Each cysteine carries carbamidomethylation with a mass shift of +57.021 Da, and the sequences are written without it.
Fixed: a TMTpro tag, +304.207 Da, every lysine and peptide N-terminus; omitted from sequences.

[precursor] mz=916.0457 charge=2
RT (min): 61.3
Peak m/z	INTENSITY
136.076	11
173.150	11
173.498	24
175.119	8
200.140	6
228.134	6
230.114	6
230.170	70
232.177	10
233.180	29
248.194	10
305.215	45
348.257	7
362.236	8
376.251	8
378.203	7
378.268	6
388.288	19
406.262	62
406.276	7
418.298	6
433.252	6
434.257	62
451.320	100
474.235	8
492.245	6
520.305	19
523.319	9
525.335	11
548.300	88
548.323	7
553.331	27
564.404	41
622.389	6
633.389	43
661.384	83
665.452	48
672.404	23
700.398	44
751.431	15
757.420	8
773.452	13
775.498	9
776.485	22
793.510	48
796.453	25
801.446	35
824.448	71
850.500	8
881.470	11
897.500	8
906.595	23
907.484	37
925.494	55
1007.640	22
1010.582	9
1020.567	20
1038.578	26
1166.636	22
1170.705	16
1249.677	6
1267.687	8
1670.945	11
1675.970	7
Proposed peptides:
1. ENLYTIQTLK: 0.99
Mods: only the fixed ones
Bonds covered: 9 of 9
Protein's organism: Rattus norvegicus
Precursor neutral mass: 1830.077 Da
Matched peaks: 136.076 [imm. Y] | 200.140 [internal NL-CO] | 228.134 [internal NL] | 230.114 [internal QT] | 305.215 [cleaved tag] | 378.203 [internal LYT] | 406.262 [a(1)] | 434.257 [b(1)] | 451.320 [y(1)] | 492.245 [internal NLYT] | 520.305 [a(2)] | 548.300 [b(2)] | 564.404 [y(2)] | 633.389 [a(3)] | 661.384 [b(3)] | 665.452 [y(3)] | 775.498 [y(4)-H2O] | 776.485 [y(4)-NH3] | 793.510 [y(4)] | 796.453 [a(4)] | 824.448 [b(4)] | 897.500 [a(5)] | 906.595 [y(5)] | 907.484 [b(5)-H2O] | 925.494 [b(5)] | 1007.640 [y(6)] | 1010.582 [a(6)] | 1020.567 [b(6)-H2O] | 1038.578 [b(6)] | 1166.636 [b(7)] | 1170.705 [y(7)] | 1249.677 [b(8)-H2O] | 1267.687 [b(8)]

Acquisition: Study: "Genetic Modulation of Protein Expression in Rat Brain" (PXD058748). The sample was prepared from Rattus norvegicus. The sample: material: whole brain. enzyme=trypsin. Instrument and fragmentation method: Orbitrap Fusion, HCD.